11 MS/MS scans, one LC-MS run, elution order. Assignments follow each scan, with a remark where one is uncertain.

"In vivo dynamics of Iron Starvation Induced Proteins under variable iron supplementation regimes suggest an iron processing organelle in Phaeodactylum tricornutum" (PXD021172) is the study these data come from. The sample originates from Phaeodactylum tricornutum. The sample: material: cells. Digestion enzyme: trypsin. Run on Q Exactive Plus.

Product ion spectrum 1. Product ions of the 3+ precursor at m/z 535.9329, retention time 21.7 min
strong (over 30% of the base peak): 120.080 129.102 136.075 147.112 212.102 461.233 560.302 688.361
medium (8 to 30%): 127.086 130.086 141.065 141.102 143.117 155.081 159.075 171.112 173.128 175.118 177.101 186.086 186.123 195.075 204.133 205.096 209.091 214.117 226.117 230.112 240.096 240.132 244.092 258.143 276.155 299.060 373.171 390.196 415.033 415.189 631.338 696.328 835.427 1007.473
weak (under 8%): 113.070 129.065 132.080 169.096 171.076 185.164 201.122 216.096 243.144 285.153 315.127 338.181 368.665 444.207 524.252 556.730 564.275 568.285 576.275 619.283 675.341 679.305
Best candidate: [+57.0215]-EAVNKGDFGAVANEK
Estimated probability: 60%
Next best: E[+57.0215]AVNKGDFGAVANEK - 10%
Localization is not certain.
Fragment annotation for the leading candidate: [(120.080, "imm(F)"), (129.065, "GA internal"), (129.102, "y1-H2O"), (130.086, "y1-NH3"), (143.117, "AV-CO internal"), (147.112, "y1"), (159.075, "a1"), (171.112, "AV internal"), (177.101, "FG-CO internal"), (186.086, "AN internal"), (186.123, "KG internal"), (205.096, "FG internal"), (214.117, "VN internal"), (216.096, "NE-CO internal"), (230.112, "a2"), (240.096, "b2-H2O"), (243.144, "NK internal"), (244.092, "NE internal"), (258.143, "y2-H2O"), (276.155, "y2"), (285.153, "AVN internal"), (315.127, "ANE internal"), (373.171, "y3-NH3"), (390.196, "y3"), (415.189, "NKGD internal"), (444.207, "y4-NH3"), (461.233, "y4"), (560.302, "y5"), (564.275, "b11-H2O++"), (568.285, "y11++"), (631.338, "y6"), (688.361, "y7"), (835.427, "y8"), (1007.473, "y10")]

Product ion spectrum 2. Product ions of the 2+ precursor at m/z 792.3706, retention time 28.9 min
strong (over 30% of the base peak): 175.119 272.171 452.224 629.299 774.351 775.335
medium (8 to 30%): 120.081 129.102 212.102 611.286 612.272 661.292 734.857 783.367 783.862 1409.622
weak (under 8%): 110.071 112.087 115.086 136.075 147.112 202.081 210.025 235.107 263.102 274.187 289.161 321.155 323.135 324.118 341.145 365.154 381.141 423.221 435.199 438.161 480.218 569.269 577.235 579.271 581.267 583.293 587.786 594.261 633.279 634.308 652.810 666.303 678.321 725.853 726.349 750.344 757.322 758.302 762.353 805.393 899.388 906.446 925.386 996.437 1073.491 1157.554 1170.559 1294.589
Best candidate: DFFGGHTYNRVDR
Estimated probability: 80%
Fragment annotation: [(110.071, "imm(H)"), (112.087, "imm(R-NH3)"), (120.081, "imm(F)"), (136.075, "imm(Y)"), (175.119, "y1"), (235.107, "a2"), (263.102, "b2"), (579.271, "y10-NH3++"), (587.786, "y10++"), (652.810, "y11-NH3++"), (725.853, "y12-H2O++"), (726.349, "y12-NH3++"), (734.857, "y12++"), (783.367, "precursor-H2O++"), (783.862, "precursor-NH3++"), (805.393, "y6-NH3"), (906.446, "y7-NH3"), (925.386, "b8"), (1157.554, "y10-NH3"), (1294.589, "b11"), (1409.622, "b12")]

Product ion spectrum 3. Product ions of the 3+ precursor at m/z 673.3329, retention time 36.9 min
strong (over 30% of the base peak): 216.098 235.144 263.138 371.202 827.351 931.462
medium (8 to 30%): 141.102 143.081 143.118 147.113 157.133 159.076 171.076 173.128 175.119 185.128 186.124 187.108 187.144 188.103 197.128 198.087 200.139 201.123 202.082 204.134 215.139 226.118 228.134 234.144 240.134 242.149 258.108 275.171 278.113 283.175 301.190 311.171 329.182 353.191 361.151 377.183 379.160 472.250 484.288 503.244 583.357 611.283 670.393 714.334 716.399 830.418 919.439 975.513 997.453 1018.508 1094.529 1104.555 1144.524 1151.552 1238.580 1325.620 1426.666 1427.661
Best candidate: VYNTLTSSGYTC[+57.0215]SVLHSK selected as M+1
Estimated probability: 90%
Backbone bonds with an ion: 15 of 17 | Source protein: Helicase C-terminal domain-containing protein (PTTT1_LOCUS40865, A0A8J9X857) | Organism: Phaeodactylum tricornutum | Residues the ladder does not order: V1-Y2, T4-L5
Fragment annotation: [(147.113, "y1"), (234.144, "y2"), (235.144, "a2"), (263.138, "b2"), (283.175, "y5-H2O++"), (311.171, "NTL-H2O internal"), (329.182, "NTL internal"), (353.191, "y3-H2O"), (361.151, "YNT-H2O internal"), (371.202, "y3"), (377.183, "b3"), (379.160, "YNT internal"), (484.288, "y4"), (583.357, "y5"), (611.283, "y11-NH3++"), (670.393, "y6"), (830.418, "y7"), (931.462, "y8"), (1094.529, "y9"), (1151.552, "y10"), (1238.580, "y11"), (1325.620, "y12"), (1426.666, "y13"), (1427.661, "y13 isotope")]

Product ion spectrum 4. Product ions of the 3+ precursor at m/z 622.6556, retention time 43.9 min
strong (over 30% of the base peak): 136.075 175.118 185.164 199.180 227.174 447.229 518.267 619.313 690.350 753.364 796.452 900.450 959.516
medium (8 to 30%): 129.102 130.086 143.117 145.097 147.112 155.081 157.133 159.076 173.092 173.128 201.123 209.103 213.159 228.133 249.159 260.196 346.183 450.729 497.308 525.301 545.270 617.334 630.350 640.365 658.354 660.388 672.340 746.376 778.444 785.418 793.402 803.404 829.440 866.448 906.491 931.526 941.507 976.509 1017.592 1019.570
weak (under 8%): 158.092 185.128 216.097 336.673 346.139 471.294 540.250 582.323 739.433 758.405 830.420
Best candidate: AHPFSVNLVPGESNQLR selected as M+1
Estimated probability: 85%
Next best: AHPFSVN[+0.9840]LVPGESNQLR - 5%
Deamidation and a 13C precursor both add about 1 Da.
Backbone bonds with an ion: 9 of 16 | Source protein: FAD-binding FR-type domain-containing protein (PTTT1_LOCUS11373, A0A8J9X4H4) | Organism: Phaeodactylum tricornutum | Residues the ladder does not order: A1-H2, P3-S5, V6-N7, S13-L16
Fragment annotation for the leading candidate: [(158.092, "y1-NH3"), (175.118, "y1"), (209.103, "b2"), (450.729, "y8++"), (540.250, "b5"), (545.270, "PFSVN internal"), (617.334, "y5"), (658.354, "PFSVNL internal"), (746.376, "y6"), (753.364, "b7"), (803.404, "y7"), (866.448, "b8"), (900.450, "y8")]

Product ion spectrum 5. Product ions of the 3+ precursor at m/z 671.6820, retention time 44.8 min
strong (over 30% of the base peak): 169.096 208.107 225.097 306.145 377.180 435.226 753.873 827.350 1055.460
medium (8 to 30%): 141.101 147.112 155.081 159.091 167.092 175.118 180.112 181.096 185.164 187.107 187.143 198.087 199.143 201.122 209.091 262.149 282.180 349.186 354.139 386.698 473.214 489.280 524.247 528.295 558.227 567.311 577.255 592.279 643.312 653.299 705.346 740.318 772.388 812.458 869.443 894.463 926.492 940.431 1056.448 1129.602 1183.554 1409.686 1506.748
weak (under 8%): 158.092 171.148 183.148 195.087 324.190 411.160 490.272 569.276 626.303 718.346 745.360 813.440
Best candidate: QPPALPP[+15.9949]IKDISYGEESR
Estimated probability: 75%
Fragment annotation: [(141.101, "PA-CO internal"), (158.092, "y1-NH3"), (169.096, "PA internal"), (175.118, "y1"), (201.122, "IS internal"), (208.107, "b2-H2O"), (209.091, "b2-NH3"), (262.149, "y2"), (282.180, "PAL internal"), (306.145, "b3-NH3"), (324.190, "LPP[+15.9949] internal"), (377.180, "b4-NH3"), (489.280, "b5-H2O"), (528.295, "b10-H2O++"), (567.311, "PP[+15.9949]IKD internal"), (577.255, "y5"), (592.279, "y10++"), (705.346, "y12++"), (740.318, "y6"), (745.360, "y13-NH3++"), (753.873, "y13++"), (812.458, "b8-H2O"), (813.440, "b8-NH3"), (827.350, "y7"), (894.463, "y16++"), (940.431, "y8"), (1055.460, "y9"), (1183.554, "y10"), (1409.686, "y12"), (1506.748, "y13")]

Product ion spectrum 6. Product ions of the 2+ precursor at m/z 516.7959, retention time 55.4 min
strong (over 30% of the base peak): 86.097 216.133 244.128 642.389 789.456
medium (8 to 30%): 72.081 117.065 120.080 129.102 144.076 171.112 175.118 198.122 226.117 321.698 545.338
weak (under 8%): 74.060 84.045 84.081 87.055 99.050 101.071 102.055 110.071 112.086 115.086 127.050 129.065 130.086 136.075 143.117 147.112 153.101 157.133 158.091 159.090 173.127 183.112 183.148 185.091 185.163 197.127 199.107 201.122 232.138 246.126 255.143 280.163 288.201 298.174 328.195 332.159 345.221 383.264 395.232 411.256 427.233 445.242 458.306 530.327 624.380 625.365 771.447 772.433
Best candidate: [+57.0215]-SVFPSLIGR
Estimated probability: 60%
Fragment annotation: [(72.081, "imm(V)"), (86.097, "imm(L/I)"), (112.086, "imm(R-NH3)"), (117.065, "a1"), (120.080, "imm(F)"), (143.117, "IG-CO internal"), (158.091, "y1-NH3"), (171.112, "IG internal"), (173.127, "SL-CO internal"), (175.118, "y1"), (183.112, "SL-H2O internal"), (185.091, "PS internal"), (201.122, "SL internal"), (216.133, "a2"), (226.117, "b2-H2O"), (232.138, "y2"), (244.128, "b2"), (280.163, "PSL-H2O internal"), (298.174, "PSL internal"), (321.698, "y6++"), (328.195, "y3-NH3"), (332.159, "FPS internal"), (345.221, "y3"), (395.232, "y7++"), (411.256, "PSLI internal"), (445.242, "FPSL internal"), (458.306, "y4"), (545.338, "y5"), (624.380, "y6-H2O"), (625.365, "y6-NH3"), (642.389, "y6"), (771.447, "y7-H2O"), (772.433, "y7-NH3"), (789.456, "y7")]

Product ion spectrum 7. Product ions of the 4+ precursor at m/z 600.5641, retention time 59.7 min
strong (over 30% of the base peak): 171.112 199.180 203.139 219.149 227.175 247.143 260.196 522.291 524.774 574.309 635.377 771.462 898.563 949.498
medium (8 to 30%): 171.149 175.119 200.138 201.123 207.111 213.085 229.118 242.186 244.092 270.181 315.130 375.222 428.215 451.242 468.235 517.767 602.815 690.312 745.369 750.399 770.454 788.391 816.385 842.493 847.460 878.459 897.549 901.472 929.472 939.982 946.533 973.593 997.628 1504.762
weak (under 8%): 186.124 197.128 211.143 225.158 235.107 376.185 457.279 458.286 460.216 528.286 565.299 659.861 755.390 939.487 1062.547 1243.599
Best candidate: AVVFSSAK[+57.0215]PDMFIAGADIFDIK
Estimated probability: 15%
Next best: AVVFSSAKPD[+57.0215]MFIAGADIFDIK - 15%; AVVFSSAKPDM[+57.0215]FIAGADIFDIK - 5%
Localization is not certain.
Fragment annotation for the leading candidate: [(171.112, "b2"), (242.186, "a3"), (244.092, "GAD internal"), (260.196, "y2"), (270.181, "b3"), (315.130, "AGAD internal"), (375.222, "y3"), (376.185, "DIF internal"), (522.291, "y4"), (635.377, "y5"), (750.399, "y6"), (847.460, "b8"), (878.459, "y8"), (949.498, "y9")]

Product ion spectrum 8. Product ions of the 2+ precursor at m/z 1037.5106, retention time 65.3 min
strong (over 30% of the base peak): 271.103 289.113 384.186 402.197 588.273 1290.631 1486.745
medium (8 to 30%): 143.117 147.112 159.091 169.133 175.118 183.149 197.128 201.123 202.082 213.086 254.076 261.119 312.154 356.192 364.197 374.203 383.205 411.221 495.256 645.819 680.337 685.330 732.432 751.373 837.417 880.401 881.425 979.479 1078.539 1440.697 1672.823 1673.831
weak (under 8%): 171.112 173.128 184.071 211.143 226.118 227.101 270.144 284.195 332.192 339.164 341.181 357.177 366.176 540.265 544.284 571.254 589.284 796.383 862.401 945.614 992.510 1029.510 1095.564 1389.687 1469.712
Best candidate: [+57.0215]-SGSIWPVPDVVEAGQYGGAK
Estimated probability: 40%
Fragment annotation: [(147.112, "y1"), (159.091, "imm(W)"), (169.133, "PV-CO internal"), (184.071, "b2-H2O"), (197.128, "PV internal"), (201.123, "y2-NH3"), (202.082, "b2"), (213.086, "PD internal"), (261.119, "a3"), (271.103, "b3-H2O"), (289.113, "b3"), (312.154, "VPD internal"), (332.192, "y4"), (357.177, "VEAG internal"), (374.203, "a4"), (383.205, "WPV internal"), (384.186, "b4-H2O"), (402.197, "b4"), (411.221, "VPDV internal"), (495.256, "y5"), (540.265, "PDVVE internal"), (588.273, "b5"), (645.819, "y13++"), (680.337, "y7"), (685.330, "b6"), (751.373, "y8"), (862.401, "y9-H2O"), (880.401, "y9"), (979.479, "y10"), (1078.539, "y11"), (1290.631, "y13"), (1389.687, "y14"), (1469.712, "y15-NH3"), (1486.745, "y15"), (1672.823, "y16"), (1673.831, "y16 isotope")]

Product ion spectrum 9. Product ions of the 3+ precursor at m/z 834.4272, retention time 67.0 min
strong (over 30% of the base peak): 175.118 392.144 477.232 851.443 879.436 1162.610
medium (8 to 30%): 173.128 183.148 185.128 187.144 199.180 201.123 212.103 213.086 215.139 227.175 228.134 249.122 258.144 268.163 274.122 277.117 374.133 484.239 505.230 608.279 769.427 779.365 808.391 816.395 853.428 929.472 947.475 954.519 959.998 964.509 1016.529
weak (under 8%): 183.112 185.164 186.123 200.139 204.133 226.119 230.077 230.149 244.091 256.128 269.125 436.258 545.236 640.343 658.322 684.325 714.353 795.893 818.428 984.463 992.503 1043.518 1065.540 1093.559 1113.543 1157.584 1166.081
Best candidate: IC[+57.0215]PIETPEGQNVGLIASLTTC[+57.0215]AR selected as M+1
Estimated probability: 90%
Backbone bonds with an ion: 9 of 22 | Source protein: DNA-directed RNA polymerase subunit beta (rpoB, A0T0D7) | Organism: Phaeodactylum tricornutum | Residues the ladder does not order: I1-C2, I4-T6, P7-V12, G13-L14, S17-L18, T19-A22
Fragment annotation: [(175.118, "y1"), (274.122, "b2"), (608.279, "y5"), (714.353, "b6"), (808.391, "y7"), (879.436, "y8"), (992.503, "y9"), (1065.540, "y20++"), (1162.610, "y11")]

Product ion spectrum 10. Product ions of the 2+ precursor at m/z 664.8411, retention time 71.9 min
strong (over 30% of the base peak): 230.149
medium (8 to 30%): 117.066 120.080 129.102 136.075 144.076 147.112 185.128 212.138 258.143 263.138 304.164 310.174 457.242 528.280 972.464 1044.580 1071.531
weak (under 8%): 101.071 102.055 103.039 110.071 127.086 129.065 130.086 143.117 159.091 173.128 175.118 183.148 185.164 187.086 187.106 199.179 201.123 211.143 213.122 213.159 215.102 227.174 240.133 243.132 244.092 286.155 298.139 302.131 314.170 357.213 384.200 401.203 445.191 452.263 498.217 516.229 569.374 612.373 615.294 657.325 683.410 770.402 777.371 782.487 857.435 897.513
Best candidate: [+57.0215]-SLVDSLEAFYK
Estimated probability: 65%
Fragment annotation: [(102.055, "imm(E)"), (117.066, "a1"), (120.080, "imm(F)"), (129.102, "y1-H2O"), (130.086, "y1-NH3"), (136.075, "imm(Y)"), (147.112, "y1"), (173.128, "SL-CO internal"), (185.164, "LV-CO internal"), (187.106, "VD-CO internal"), (201.123, "SL internal"), (213.159, "LV internal"), (215.102, "VD internal"), (230.149, "a2"), (240.133, "b2-H2O"), (243.132, "LE internal"), (258.143, "b2"), (302.131, "VDS internal"), (310.174, "y2"), (314.170, "LEA internal"), (357.213, "b3"), (401.203, "SLEA internal"), (445.191, "DSLE internal"), (457.242, "y3"), (528.280, "y4"), (657.325, "y5"), (770.402, "y6"), (857.435, "y7"), (972.464, "y8"), (1071.531, "y9")]

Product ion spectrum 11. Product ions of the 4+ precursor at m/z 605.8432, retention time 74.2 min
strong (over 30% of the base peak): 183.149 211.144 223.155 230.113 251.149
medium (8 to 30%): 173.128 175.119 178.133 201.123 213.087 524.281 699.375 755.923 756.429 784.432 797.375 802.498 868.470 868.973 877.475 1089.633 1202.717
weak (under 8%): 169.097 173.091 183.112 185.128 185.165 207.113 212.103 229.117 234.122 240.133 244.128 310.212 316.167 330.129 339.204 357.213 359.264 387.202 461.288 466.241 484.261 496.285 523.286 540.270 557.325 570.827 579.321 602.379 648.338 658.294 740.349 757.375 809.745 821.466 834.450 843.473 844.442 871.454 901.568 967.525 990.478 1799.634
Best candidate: HLPIVDDAEKVIGMVSIKDLVK selected as M+1
Estimated probability: 90%
Backbone bonds with an ion: 9 of 21 | Source protein: CBS domain-containing protein (PHATRDRAFT_47178, B7G2R8) | Organism: Phaeodactylum tricornutum | Residues the ladder does not order: H1-L2, P3-I4, V5-E9, K10-V11, G13-M14, S16-I17, K18-D19, L20-K22
Fragment annotation: [(223.155, "a2"), (251.149, "b2"), (310.212, "PIV internal"), (330.129, "VDD internal"), (339.204, "EKV-H2O internal"), (357.213, "EKV internal"), (359.264, "y3"), (461.288, "b4"), (602.379, "y5"), (802.498, "y7"), (844.442, "b16-NH3++"), (901.568, "y8"), (990.478, "b9"), (1089.633, "y10"), (1202.717, "y11")]